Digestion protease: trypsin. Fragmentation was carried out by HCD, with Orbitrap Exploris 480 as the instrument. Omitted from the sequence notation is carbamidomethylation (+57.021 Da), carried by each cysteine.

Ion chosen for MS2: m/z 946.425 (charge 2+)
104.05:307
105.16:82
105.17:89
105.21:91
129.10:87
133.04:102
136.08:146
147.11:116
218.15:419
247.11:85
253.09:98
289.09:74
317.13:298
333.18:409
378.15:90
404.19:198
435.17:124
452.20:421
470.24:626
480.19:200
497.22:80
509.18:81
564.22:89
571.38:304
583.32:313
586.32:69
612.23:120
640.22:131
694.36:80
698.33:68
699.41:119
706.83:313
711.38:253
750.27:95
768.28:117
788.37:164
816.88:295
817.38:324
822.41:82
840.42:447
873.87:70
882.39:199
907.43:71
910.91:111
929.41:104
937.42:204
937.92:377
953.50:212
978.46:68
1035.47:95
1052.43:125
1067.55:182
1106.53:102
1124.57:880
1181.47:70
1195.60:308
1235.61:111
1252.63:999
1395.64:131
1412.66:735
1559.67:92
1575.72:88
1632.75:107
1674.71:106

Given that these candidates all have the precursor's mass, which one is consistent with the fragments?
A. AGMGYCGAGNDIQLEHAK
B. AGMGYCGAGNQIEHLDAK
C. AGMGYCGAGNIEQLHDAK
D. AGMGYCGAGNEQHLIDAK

C fits best.

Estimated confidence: 99%
Peak identities: y12 1252.63; y10 1124.57; y13 1412.66; y4 470.24; y7 840.42; a5 452.20; y2 218.15; y3 333.18; parent-17^2+ 937.92; y15^2+ M+1 817.38; y5 583.32; y13^2+ 706.83; y11 1195.60; imm M 104.05; b4 317.13; y15^2+ 816.88; y6 711.38; y8 953.50; parent-18^2+ 937.42; b5 480.19; y16^2+ 882.39; y9 1067.55; y14^2+ 788.37; imm Y 136.08; b6 640.22; y13-17 1395.64; b11 1052.43; a6 612.23; b8 768.28; y1 147.11; y17^2+ 910.91; y15 1632.75; b16 1674.71; imm C(cam) 133.04; HD internal 253.09; b8-18 750.27; b15 1559.67; y14 1575.72; y1-18 129.10; y7-18 822.41; y6-17 694.36; CGA internal 289.09; b12 1181.47; y16-17^2+ 873.87